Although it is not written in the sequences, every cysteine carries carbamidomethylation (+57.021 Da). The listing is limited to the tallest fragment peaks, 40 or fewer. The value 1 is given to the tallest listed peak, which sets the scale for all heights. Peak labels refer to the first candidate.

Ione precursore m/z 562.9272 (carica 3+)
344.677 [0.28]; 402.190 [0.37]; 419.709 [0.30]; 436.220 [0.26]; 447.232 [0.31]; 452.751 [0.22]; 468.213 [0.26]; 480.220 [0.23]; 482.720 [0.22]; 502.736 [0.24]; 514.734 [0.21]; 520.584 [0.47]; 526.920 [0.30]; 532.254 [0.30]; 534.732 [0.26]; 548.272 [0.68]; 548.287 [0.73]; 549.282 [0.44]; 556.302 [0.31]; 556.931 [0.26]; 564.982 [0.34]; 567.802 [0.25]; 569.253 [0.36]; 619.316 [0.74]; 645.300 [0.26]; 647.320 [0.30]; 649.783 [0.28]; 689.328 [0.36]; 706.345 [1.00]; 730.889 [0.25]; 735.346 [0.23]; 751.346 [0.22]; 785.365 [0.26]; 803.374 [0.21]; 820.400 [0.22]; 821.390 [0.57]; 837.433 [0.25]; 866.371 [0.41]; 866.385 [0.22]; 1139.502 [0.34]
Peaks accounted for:
y4: 447.232
y5: 548.272
y6: 619.316
y7: 706.345
y8: 866.385
y11 2+: 569.253
y15 2+: 751.346
b7: 647.320
b9: 821.390
b11 2+: 534.732
b12: 1139.502
y7-NH3: 689.328
y7-H2O 2+: 344.677
b9-H2O: 803.374
b9-H2O 2+: 402.190
precursor-H2O 3+: 556.931
Rank 1: GQLHGGPSSCSATGTNR
Match confidence: confident
Other possibilities: -
Modifications: only the fixed ones
Intensity explained: 47%
Bond coverage: 8 of 16
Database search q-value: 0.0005
Protein: Protease 1 (P15636)
Position in protein: 412-428
Taxon: Achromobacter lyticus
Neutral mass: 1685.760 Da
Stretches of unproven order: G1-Q2, L3-G6, G14-R17

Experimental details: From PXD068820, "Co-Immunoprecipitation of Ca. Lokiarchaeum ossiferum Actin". This sample is of Candidatus Lokiarchaeum ossiferum origin. Digest: trypsin. Mass spectrometer used: timsTOF HT.